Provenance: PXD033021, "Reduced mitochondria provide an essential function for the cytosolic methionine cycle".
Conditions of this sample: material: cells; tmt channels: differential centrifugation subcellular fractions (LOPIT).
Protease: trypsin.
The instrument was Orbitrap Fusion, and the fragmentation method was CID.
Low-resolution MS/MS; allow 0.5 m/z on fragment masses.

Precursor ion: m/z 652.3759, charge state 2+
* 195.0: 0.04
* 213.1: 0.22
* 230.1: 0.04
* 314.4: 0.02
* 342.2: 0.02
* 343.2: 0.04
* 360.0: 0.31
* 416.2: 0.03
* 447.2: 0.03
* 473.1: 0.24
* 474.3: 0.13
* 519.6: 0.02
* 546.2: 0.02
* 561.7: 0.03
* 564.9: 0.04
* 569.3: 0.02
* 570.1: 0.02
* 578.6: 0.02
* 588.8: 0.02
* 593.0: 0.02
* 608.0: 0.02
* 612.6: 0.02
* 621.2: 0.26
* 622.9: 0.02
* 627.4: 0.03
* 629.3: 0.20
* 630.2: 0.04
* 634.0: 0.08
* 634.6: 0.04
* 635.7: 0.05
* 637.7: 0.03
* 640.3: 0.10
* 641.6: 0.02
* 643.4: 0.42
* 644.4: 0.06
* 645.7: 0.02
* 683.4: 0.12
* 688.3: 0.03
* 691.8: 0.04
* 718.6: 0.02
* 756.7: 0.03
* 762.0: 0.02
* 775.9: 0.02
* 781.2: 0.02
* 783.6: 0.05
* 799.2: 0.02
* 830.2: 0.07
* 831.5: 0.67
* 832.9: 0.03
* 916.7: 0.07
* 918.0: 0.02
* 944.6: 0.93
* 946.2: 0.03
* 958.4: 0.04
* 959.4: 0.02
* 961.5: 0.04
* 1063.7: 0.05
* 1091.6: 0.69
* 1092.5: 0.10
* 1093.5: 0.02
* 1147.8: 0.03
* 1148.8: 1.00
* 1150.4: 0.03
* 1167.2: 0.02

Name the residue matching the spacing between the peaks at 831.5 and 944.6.
The peaks are 113.1 apart, matching leucine or isoleucine (L/I) with residue mass 113.1.

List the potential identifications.
(tmt)-LMFPLLFGH [confident, 99%]

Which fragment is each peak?
y_2-H2O = 195.0; y_2 = 213.1; b_1 = 343.2; y_3 = 360.0; y_4 = 473.1; b_3 = 621.2; parent-H2O++ = 643.4; y_6 = 683.4; b_5 = 831.5; b_6 = 944.6; y_8 = 961.5; b_7 = 1091.6; b_7 isotope = 1092.5; b_8 = 1148.8

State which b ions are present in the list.
b1, b3, b5, b6, b7 and b8.

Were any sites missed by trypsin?
No missed sites.

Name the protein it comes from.
Importin beta-2 subunit family protein (PAPYR_370, A0ABQ8UVJ9), residues 367 to 375.